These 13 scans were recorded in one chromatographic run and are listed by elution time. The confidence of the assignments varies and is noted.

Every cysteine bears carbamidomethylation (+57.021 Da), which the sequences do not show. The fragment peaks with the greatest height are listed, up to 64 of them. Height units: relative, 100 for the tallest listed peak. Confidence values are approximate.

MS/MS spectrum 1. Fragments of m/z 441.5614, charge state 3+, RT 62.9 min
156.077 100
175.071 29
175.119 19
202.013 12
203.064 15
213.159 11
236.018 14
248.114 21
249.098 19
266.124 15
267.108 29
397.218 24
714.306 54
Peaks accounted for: 156.08: y1, 714.31: b6, 267.11: y2-NH3, 175.07: a2, 397.22: y3, 266.12: y2-H2O, 203.06: b2, 213.16: int. IV
Hits:
1. DSERPEIVLQH: 0.90
Cleavages seen: 4 of 10 | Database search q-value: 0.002 | Cleavage: one end was not made by the enzyme | Residues whose order the peaks leave open: D1-S2, E3-E6, I7-V8, L9-Q10

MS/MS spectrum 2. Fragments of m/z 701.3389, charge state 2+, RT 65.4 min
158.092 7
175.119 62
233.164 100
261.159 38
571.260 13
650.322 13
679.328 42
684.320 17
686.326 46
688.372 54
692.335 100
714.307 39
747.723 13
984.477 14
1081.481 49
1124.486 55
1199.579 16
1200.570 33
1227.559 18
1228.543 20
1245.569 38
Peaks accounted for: no assignments
Hits: no peptide assigned

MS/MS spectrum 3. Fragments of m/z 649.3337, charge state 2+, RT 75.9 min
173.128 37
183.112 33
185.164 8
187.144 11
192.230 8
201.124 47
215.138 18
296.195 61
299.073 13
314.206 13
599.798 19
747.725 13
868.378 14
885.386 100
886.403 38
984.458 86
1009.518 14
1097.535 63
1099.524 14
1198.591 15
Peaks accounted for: 885.39: y8, 984.46: y9, 1097.54: y10, 296.20: b3-H2O, 201.12: b2, 173.13: a2, 183.11: b2-H2O, 599.80: y11^2, 215.14: int. TL, 1198.59: y11, 314.21: b3, 187.14: int. TL-CO
Hits:
1. VTLVSESEGLNK and a sodium ion in place of a proton (+21.982 Da), position not fixed by the fragments: 0.40
2. other: 0.60

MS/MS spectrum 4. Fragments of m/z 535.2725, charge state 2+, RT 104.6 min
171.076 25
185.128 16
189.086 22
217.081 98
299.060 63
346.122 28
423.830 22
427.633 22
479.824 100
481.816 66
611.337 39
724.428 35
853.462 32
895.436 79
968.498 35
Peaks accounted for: 217.08: b2, 611.34: y5, 968.50: y8, 724.43: y6, 853.46: y7, 346.12: b3, 189.09: a2
Hits:
1. TDEILESLK and a sodium ion in place of a proton (+21.982 Da), position not fixed by the fragments: 0.90

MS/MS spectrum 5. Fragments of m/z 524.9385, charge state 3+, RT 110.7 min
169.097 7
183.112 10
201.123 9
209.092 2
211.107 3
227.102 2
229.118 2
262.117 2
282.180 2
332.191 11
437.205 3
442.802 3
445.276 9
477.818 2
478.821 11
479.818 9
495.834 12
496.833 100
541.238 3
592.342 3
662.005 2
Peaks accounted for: 332.19: y3, 445.28: y4, 201.12: a2, 592.34: y5, 211.11: b2-H2O, 437.21: b4-H2O, 229.12: b2
Hits:
1. EVEPALGNGNFLGQK: 0.90
Cleavages seen: 4 of 14 | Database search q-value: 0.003 | Residues whose order the peaks leave open: E1-V2, E3-N10, G13-K15

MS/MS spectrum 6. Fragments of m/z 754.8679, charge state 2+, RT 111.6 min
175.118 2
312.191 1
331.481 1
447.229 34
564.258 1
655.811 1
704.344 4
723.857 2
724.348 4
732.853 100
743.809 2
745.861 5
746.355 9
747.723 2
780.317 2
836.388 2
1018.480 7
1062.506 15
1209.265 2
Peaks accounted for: 447.23: y4, 1062.51: b11, 746.36: p-NH3^2, 745.86: p-H2O^2, 175.12: y1, 655.81: y13^2, 564.26: b5, 312.19: b3
Hits:
1. TPLTEAVAAADSQGR, carrying a sodium ion in place of a proton (+21.982 Da) at an undetermined site: 0.40
2. other: 0.60

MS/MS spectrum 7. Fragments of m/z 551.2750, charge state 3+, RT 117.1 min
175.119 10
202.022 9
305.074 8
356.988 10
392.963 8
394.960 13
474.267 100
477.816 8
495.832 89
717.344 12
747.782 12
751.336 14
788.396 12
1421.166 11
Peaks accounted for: 474.27: y4, 751.34: b7, 717.34: y6, 788.40: y7, 175.12: y1
Hits:
1. FPSFSQGLAQDPTTR: 0.90
Cleavages seen: 5 of 14 | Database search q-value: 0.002 | Residues whose order the peaks leave open: F1-G7, Q10-D11, P12-T14

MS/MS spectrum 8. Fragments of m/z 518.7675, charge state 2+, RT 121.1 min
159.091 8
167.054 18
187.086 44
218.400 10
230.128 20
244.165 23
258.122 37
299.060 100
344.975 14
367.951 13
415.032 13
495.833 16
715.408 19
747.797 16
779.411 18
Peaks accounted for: 258.12: b2, 244.17: y2, 230.13: a2, 779.41: y7, 159.09: imm W
Hits:
1. AWLFM[+15.9949]GAPK: 0.45
2. other: 0.55

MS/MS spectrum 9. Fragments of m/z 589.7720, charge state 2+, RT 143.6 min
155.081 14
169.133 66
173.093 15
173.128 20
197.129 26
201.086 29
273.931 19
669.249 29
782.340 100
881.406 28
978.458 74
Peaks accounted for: 782.34: y7, 978.46: y9, 169.13: int. PV-CO, 201.09: b2, 669.25: y6, 881.41: y8, 197.13: int. PV, 173.09: a2
Hits:
1. AEPVLGMPDLD and a sodium ion in place of a proton (+21.982 Da), position not fixed by the fragments: 0.40
2. other: 0.60

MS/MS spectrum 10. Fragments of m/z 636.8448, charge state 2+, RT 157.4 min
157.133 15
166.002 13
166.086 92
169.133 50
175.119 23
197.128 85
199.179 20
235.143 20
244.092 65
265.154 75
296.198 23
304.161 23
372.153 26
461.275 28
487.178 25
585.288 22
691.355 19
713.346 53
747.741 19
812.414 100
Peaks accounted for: 812.41: b7, 166.09: y1, 197.13: int. VP, 265.15: y2, 244.09: int. DQ, 713.35: b6, 169.13: int. VP-CO, 461.28: y4, 372.15: int. QDQ, 487.18: int. DQDQ, 296.20: int. VPV, 585.29: b5, 199.18: a2
Hits:
1. LIDQDQVPVVF: 0.99
Cleavages seen: 5 of 10 | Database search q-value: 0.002 | Cleavage: one end was not made by the enzyme | Residues whose order the peaks leave open: L1-D5, P8-V9

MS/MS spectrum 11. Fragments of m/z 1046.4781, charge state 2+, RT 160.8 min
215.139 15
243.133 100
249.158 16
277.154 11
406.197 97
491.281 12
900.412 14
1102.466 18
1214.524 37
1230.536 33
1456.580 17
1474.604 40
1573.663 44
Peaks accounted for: 243.13: b2, 406.20: b3, 1573.66: y14, 1474.60: y13, 1230.54: y11, 1102.47: y9, 1456.58: y13-H2O, 249.16: int. YI-CO, 215.14: a2, 900.41: y7, 277.15: int. YI
Hits:
1. IEYIVEDGASDWPTFAEK plus a sodium ion in place of a proton (+21.982 Da), site not determined: 0.40
2. other: 0.60

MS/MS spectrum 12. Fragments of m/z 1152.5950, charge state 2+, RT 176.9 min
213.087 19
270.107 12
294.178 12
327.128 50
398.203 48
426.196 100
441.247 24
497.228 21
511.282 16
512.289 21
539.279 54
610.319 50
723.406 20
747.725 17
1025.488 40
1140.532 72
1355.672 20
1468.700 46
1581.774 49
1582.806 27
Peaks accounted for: 426.20: int. PDGGV, 1140.53: y10, 539.28: int. PDGGVI, 327.13: int. PDGG, 610.32: b7, 1581.77: y14, 1468.70: y13, 1025.49: y9, 441.25: y3, 512.29: y4, 723.41: b8, 213.09: int. PD, 270.11: int. PDG, 294.18: y2
Hits:
1. ALPDGGVIINTLN[+0.9840]GDQNVAFFK: 0.90
Cleavages seen: 8 of 21 | Residues whose order the peaks leave open: A1-V7, N10-L12, G14-V18, F21-K22

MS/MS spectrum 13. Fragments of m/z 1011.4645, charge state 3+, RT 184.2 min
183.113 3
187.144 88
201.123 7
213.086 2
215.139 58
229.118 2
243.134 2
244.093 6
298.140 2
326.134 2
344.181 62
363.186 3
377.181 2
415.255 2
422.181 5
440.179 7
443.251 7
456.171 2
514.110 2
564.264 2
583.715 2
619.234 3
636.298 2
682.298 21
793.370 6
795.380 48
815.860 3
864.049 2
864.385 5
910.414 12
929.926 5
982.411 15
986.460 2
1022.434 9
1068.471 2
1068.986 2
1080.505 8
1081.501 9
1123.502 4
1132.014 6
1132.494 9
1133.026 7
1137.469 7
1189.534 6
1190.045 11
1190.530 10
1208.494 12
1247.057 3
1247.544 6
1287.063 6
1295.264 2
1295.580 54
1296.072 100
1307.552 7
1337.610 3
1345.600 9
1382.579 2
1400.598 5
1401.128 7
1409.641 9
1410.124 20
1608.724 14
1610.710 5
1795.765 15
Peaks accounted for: 1296.07: y22^2 iso1, 187.14: a2, 344.18: b3, 215.14: b2, 1295.58: y22^2, 795.38: y6, 682.30: y5, 1608.72: y14, 910.41: y7, 1190.05: y20^2 iso1, 1409.64: y24^2, 1081.50: y9 iso1, 1080.51: y9, 201.12: int. EV-CO, 443.25: b4, 1401.13: y24-NH3^2, 1287.06: y22-NH3^2, 1132.01: y19^2, 1189.53: y20^2, 244.09: int. DQ, 1400.60: y24-H2O^2, 422.18: y3, 864.39: y15-H2O^2, 929.93: y16^2, 1123.50: y19-NH3^2, 1247.06: y21^2, 619.23: int. PDDQY, 1337.61: y11, 986.46: y17^2, 415.26: a4, 456.17: int. PDDQ, 213.09: int. PD, 243.13: int. IE, 229.12: int. EV
Hits:
1. TIEVPDDQYILDAAEEQGIDLPYSCR, carrying a sodium ion in place of a proton (+21.982 Da) at an undetermined site: 0.90

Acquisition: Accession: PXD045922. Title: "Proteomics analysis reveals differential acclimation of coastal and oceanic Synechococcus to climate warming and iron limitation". Two marine Synechococcus strains, an oceanic isolate (clade II) and a coastal isolate (clade CB5), were acclimated in semi-continuous triplicate cultures to iron-replete or iron-limited conditions at 27°C and 30°C to study how warming and iron limitation jointly shape physiology and the proteome. Proteomes were compared between temperature and iron treatments within each strain. Recorded for this sample: organism: Synechococcus sp; material: cells; medium: Aquil synthetic seawater. Cleaved with trypsin. Recorded on Q Exactive.